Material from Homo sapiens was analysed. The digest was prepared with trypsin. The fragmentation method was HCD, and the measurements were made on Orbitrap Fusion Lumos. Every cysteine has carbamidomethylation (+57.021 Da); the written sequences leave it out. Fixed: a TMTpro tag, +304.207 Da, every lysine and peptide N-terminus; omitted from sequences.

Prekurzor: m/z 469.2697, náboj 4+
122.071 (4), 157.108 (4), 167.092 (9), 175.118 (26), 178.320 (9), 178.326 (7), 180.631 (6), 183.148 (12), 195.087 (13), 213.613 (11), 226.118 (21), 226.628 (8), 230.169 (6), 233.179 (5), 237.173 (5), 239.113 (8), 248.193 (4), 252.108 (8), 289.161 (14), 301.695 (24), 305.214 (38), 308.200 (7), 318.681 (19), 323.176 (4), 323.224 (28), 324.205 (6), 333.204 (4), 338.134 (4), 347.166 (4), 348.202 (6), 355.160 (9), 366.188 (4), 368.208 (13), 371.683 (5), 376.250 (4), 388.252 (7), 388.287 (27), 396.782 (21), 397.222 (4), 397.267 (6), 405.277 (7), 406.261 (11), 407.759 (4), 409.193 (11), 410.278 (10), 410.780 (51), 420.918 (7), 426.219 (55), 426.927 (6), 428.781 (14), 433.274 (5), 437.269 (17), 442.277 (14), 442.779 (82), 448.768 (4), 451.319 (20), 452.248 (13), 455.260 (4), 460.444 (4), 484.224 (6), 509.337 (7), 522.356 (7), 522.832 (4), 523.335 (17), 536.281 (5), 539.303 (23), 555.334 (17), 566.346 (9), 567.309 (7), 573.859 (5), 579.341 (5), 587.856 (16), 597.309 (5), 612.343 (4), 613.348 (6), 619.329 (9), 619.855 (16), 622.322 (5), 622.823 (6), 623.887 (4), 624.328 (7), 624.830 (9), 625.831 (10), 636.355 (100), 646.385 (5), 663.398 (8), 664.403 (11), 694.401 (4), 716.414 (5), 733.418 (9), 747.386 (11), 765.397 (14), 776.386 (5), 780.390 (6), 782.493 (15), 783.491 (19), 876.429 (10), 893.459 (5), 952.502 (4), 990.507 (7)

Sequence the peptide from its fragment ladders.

For the precursor at m/z 469.2697 in charge state 4+, the neutral mass is 1873.050 Da.

y fragments, read from the C-terminus, starting with one water and one proton (19.018):
y1 175.118: +156.100 = R
y2 289.161: +114.043 = N
y3 426.219: +137.058 = H
y4 539.303: +113.084 = L/I
y5 636.355: +97.052 = P
y6 765.397: +129.042 = E
y7 893.459: +128.062 = Q
y8 990.507: +97.048 = P
From the final y ion to the whole peptide (MH+): 883.55 = a gap that could be K(+304.21) + M(+15.99), after taking off the terminal +304.21

These singly charged ions give only part of the sequence: [883.55]PQEPLHNR. L is written for L/I.

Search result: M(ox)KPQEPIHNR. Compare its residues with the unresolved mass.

883.55 = (tmtpro)-M(ox)K(tmtpro) (calculated 883.545)
The whole peptide comes to 1873.049 Da, against 1873.050 measured.

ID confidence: confident, 99%
Marked peaks:
ion	m/z
y(1)-H2O	157.108
y(1)	175.118
y(3)^2	213.613
y(2)	289.161
tag ion	305.214
y(5)^2	318.681
int PIH	348.202
int PQE	355.160
y(3)-NH3	409.193
y(3)	426.219
b(2)^2	442.779
b(1)	452.248
y(4)	539.303
b(4)^2	555.334
y(5)-NH3	619.329
b(5)^2	619.855
y(5)	636.355
b(7)-NH3^2	716.414
y(6)-H2O	747.386
y(6)	765.397
y(7)-NH3	876.429
y(7)	893.459
y(8)	990.507